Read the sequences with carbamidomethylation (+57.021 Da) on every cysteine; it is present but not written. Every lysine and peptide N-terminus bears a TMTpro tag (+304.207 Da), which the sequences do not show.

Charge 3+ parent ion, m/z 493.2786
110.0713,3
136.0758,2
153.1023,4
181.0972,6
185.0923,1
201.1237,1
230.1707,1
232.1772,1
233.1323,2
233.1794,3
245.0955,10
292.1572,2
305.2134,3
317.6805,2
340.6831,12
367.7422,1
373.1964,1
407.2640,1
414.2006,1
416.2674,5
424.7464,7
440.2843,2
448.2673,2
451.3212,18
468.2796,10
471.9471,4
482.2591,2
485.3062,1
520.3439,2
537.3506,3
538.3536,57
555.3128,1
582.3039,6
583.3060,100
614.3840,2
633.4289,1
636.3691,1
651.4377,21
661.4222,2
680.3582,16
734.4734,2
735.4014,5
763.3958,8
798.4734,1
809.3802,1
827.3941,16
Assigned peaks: y(1) (451.3212), y(2) (538.3536), y(3) (651.4377), y(4) (798.4734), y(5) 2+ (448.2673), b(1) (468.2796), b(2) (583.3060), b(3) (680.3582), b(4) (827.3941), y(2)-H2O (520.3439), y(3)-H2O (633.4289), y(4)-CH4SO (734.4734), y(5)-CH4SO 2+ (416.2674), b(4)-CH4SO (763.3958), b(4)-H2O (809.3802), a(1) (440.2843), a(2) (555.3128), precursor-CH4SO 3+ (471.9471), int IS (201.1237), int PM(ox) (245.0955), imm. Y (136.0758), intact tag (305.2134)
Call: YDPM(ox)ISK
Posterior probability: 99%
Mods: oxidation on M4
Formula: C54[13C]14H110N10[15N]4O19S
Monoisotopic mass: 1476.8143 Da
Mass error: -0.3 ppm
Bond coverage: 6 of 6
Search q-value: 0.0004
Taxon: Mus musculus
Termini: one end was not made by the enzyme

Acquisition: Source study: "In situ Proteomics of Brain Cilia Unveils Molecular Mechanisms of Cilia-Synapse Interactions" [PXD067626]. Sample species: Mus musculus. Digestion of the proteins employed trypsin. The spectra were recorded with HCD fragmentation.